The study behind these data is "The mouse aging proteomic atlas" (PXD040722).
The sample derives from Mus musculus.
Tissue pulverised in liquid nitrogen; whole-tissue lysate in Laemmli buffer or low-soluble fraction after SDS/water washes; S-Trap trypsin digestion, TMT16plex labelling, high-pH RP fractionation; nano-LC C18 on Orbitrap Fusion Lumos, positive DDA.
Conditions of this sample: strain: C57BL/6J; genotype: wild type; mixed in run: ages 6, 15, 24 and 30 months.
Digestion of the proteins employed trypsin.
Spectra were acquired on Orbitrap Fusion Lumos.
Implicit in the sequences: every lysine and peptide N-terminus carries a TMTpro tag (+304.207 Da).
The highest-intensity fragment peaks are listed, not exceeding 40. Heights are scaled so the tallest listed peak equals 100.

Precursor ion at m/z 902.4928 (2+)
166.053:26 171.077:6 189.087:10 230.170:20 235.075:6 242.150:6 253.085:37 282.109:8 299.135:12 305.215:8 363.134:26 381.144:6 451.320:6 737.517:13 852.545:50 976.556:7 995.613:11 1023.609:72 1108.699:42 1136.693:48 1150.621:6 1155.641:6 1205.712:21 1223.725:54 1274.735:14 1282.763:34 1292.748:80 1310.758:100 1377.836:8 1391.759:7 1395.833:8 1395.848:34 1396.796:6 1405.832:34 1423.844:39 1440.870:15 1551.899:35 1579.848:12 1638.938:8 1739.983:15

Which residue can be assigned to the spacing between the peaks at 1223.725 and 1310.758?
The gap amounts to 87.033; the matching residue is serine (S) at residue mass 87.032.

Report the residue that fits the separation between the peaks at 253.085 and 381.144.
The gap is 128.059, which matches glutamine (Q), residue mass 128.059.

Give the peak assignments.
ion	m/z
y1	166.053
y2	253.085
y3	381.144
b1	737.517
b2	852.545
b4	1023.609
b5	1136.693
b6	1223.725
b7	1310.758
b8	1423.844
b9	1551.899
b10	1638.938
y2-64	189.087
y2-18	235.075
y3-18	363.134
b6-18	1205.712
b7-18	1292.748
b8-18	1405.832
a4	995.613
a5	1108.699
a7	1282.763
a8	1395.848
int. IQ	242.150
tag ion	305.215

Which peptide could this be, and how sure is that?
KDGNISSIQSM[+15.9949]
Probability correct: 99%
Runners-up: n/a

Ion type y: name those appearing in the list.
y1, y2 and y3.